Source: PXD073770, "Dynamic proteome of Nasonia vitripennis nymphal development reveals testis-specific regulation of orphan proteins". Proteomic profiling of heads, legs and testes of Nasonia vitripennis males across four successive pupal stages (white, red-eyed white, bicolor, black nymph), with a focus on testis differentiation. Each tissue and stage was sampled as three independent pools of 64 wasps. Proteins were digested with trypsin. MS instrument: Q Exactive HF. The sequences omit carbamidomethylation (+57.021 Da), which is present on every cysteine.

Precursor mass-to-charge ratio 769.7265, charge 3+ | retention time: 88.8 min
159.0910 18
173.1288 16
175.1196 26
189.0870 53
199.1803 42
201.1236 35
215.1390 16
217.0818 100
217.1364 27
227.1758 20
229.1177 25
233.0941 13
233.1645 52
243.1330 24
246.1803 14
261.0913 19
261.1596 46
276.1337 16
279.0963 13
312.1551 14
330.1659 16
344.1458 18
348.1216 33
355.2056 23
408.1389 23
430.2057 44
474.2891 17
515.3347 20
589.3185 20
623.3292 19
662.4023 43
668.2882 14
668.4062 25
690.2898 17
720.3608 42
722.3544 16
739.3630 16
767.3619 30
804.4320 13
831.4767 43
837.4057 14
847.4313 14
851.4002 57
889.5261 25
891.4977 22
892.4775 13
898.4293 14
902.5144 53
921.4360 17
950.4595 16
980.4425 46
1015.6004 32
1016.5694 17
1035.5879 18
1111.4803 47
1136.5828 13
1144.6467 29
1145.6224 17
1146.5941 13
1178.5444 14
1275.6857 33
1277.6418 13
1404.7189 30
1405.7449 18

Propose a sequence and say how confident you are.
SEMLESLLEMEIAYSLLHAK
ID confidence: 99%

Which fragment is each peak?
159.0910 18 ?
173.1288 16 ?
175.1196 26 ?
189.0870 53 a2
199.1803 42 ?
201.1236 35 y2-NH3
215.1390 16 ?
217.0818 100 b2
217.1364 27 ?
227.1758 20 ?
229.1177 25 ?
233.0941 13 ?
233.1645 52 ?
243.1330 24 ?
246.1803 14 ?
261.0913 19 ?
261.1596 46 ?
276.1337 16 ?
279.0963 13 ?
312.1551 14 internal LES-H2O
330.1659 16 internal LES
344.1458 18 ?
348.1216 33 b3
355.2056 23 y3
408.1389 23 ?
430.2057 44 ?
474.2891 17 ?
515.3347 20 ?
589.3185 20 ?
623.3292 19 ?
662.4023 43 ?
668.2882 14 ?
668.4062 25 y6
690.2898 17 ?
720.3608 42 ?
722.3544 16 ?
739.3630 16 ?
767.3619 30 ?
804.4320 13 ?
831.4767 43 y7
837.4057 14 ?
847.4313 14 ?
851.4002 57 ?
889.5261 25 ?
891.4977 22 ?
892.4775 13 ?
898.4293 14 ?
902.5144 53 y8
921.4360 17 ?
950.4595 16 ?
980.4425 46 ?
1015.6004 32 y9
1016.5694 17 ?
1035.5879 18 ?
1111.4803 47 ?
1136.5828 13 ?
1144.6467 29 y10
1145.6224 17 ?
1146.5941 13 ?
1178.5444 14 ?
1275.6857 33 y11
1277.6418 13 ?
1404.7189 30 y12
1405.7449 18 ?
Probably co-isolated: FLYDEVPGFQMEMMDDLVK, charge 3, m/z 769.69; its peaks: y2 246.18, b2 261.16, y5 589.32, y6 720.36, b6 767.36, y7 851.40, b8 921.44, y8 980.44, y9 1111.48